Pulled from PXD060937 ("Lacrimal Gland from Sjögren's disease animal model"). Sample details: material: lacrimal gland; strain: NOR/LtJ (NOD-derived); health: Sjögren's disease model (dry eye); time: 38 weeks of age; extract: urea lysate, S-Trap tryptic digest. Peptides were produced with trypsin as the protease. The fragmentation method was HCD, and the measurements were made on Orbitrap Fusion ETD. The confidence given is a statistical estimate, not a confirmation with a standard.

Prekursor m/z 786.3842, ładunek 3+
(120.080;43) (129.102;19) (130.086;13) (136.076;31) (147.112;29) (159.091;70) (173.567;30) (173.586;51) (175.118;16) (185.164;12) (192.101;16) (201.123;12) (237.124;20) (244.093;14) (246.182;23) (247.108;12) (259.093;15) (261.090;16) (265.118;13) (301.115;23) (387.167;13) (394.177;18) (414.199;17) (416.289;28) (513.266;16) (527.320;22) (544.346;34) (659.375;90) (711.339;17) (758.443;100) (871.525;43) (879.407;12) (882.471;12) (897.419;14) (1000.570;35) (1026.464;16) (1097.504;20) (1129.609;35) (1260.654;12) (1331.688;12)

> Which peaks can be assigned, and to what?
y1+ 147.112; y2+ 246.182; y4+ 416.289; y5+ 544.346; y6+ 659.375; y7+ 758.443; y8+ 871.525; y9+ 1000.570; y10+ 1129.609; y11+ 1260.654; y12+ 1331.688; b2+ 265.118; b6+ 711.339; b7+ 897.419; b8+ 1026.464; b9+ 1097.504; y1-H2O+ 129.102; y1-NH3+ 130.086; y5-NH3+ 527.320; b2-H2O+ 247.108; b3-H2O+ 394.177; b7-H2O+ 879.407; a2+ 237.124; internal-DQ 244.093; internal-EE 259.093; internal-ME 261.090; internal-DQG 301.115; internal-AWE 387.167; internal-DQGL 414.199; imm F 120.080; imm Y 136.076; imm W 159.091

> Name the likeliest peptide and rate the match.
- YTFLDAWEAMEELVDQGLVK, 99%

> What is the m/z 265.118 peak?
m/z 265.118 is assigned as b2+, that is, the first 2 residues (YT), charge 1+.

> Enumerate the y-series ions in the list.
y1, y2, y4, y5, y6, y7, y8, y9, y10, y11 and y12.